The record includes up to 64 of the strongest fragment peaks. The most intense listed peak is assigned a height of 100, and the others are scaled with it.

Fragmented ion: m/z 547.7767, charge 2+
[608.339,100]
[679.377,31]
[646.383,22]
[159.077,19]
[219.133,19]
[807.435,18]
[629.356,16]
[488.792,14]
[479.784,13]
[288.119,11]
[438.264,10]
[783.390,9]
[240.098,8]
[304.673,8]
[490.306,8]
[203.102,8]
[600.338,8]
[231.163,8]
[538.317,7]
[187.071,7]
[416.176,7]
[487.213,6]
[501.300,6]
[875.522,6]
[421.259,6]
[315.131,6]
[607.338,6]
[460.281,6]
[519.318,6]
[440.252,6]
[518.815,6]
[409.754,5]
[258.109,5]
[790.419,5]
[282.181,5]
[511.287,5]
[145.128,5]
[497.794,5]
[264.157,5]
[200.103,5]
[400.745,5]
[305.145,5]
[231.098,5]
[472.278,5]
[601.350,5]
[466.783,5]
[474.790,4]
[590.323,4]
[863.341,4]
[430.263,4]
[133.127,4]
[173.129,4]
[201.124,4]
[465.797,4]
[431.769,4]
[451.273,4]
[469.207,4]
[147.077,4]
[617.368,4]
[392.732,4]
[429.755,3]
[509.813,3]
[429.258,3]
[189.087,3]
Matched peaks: 159.077 [b2] | 187.071 [internal GE] | 200.103 [internal QA] | 240.098 [internal EQ-H2O] | 258.109 [internal EQ] | 282.181 [y2] | 288.119 [b3] | 304.673 [y6^2] | 315.131 [internal GEQ] | 416.176 [b4] | 440.252 [y4] | 469.207 [b5-H2O] | 487.213 [b5] | 511.287 [y5] | 590.323 [y6-H2O] | 608.339 [y6] | 679.377 [y7] | 807.435 [y8]
Best candidate: TGEQAPASAPR(+10) 99%
Mods: a heavy SILAC label on R11
Precursor mass error: -0.3 ppm
Explained intensity: 46%
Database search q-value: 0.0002
Source protein: Receptor-type tyrosine-protein phosphatase S (PTPRS, Q13332)
Taxon: Homo sapiens
Stretches of unproven order: T1-G2, S8-A9, P10-R11

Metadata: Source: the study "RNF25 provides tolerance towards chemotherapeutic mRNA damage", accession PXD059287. The sample analysed here came from Homo sapiens. Protease used: trypsin. Setup: Q Exactive Plus, HCD.